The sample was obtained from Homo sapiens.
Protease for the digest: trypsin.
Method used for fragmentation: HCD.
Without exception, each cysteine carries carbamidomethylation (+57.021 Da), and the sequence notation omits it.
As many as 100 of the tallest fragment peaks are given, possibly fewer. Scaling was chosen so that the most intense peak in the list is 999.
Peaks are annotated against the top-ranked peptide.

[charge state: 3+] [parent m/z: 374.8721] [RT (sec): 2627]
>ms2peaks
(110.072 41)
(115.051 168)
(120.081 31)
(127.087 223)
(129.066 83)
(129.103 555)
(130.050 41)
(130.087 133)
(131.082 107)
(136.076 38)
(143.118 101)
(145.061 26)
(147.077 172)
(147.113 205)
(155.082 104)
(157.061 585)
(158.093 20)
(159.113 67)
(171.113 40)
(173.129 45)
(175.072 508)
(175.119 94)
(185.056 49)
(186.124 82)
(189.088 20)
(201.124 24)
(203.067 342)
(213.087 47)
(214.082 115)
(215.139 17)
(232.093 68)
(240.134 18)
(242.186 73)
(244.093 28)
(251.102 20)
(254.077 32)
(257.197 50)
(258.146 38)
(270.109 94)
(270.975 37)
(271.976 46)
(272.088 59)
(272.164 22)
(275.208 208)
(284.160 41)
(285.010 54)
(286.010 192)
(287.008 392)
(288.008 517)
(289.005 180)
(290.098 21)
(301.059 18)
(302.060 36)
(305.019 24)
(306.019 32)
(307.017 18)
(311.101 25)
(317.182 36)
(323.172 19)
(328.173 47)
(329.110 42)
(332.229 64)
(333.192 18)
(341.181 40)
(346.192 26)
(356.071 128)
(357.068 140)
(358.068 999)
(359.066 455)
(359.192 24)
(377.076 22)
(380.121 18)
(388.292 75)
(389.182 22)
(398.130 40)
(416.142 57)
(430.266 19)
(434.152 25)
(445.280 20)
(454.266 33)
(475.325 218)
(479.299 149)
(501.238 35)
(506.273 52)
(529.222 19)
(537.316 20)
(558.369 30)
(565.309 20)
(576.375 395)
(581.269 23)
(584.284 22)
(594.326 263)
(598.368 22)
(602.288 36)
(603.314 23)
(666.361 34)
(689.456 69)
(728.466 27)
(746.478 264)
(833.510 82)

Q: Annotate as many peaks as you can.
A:
147.113: y1 +K
275.208: y2 +K
388.292: y3 +L
475.325: y4 +S
576.375: y5 +T
689.456: y6 +L
746.478: y7 +G
833.510: y8 +S
203.067: b2 +SD
290.098: b3 +S
434.152: b5 +SG
129.103: y1-18
130.087: y1-17
257.197: y2-18
728.466: y7-18
185.056: b2-18
272.088: b3-18
416.142: b5-18
529.222: b6-18
175.072: a2
214.082: SSG-18 internal
232.093: SSG internal
240.134: SGL-18 internal
258.146: SGL internal
359.192: SGLT internal
430.266: TSLK internal

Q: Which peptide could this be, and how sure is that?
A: SDSSGLTSLKK
Assignment confidence: 0.99

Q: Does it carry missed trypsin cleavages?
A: The number of missed sites is 1: after K10.

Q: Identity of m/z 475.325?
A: The signal at m/z 475.325 is annotated y4: the last 4 residues (SLKK), charge 1+.

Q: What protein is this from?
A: Nucleolar protein 8 (NOL8, Q76FK4), residues 712 to 722.